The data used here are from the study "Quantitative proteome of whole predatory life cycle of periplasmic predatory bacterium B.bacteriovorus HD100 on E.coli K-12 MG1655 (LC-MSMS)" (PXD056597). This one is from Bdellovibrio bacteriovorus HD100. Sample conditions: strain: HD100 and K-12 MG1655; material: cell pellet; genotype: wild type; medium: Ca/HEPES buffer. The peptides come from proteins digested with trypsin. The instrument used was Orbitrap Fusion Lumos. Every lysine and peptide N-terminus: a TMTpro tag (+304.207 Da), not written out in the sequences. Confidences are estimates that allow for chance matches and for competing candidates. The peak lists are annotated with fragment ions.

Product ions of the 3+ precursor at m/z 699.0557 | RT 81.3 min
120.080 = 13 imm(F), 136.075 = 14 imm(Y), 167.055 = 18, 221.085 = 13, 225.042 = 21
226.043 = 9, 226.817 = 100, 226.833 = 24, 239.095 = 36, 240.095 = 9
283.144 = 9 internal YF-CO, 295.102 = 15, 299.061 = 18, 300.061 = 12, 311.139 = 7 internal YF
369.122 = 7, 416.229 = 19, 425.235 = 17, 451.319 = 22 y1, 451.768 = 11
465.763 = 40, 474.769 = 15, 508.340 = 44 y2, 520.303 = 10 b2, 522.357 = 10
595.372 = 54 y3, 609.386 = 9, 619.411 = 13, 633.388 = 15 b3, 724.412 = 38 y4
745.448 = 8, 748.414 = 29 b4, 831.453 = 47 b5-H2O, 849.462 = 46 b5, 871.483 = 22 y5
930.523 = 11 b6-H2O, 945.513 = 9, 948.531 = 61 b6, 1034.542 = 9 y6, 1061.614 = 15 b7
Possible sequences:
1. TNLDTVIYFESGK (99%)
Modifications: only the fixed ones | Chemical formula: C83[13C]14H153N17[15N]4O29 | Backbone bonds with an ion: 11 of 12 | Precursor neutral mass: 2094.145 Da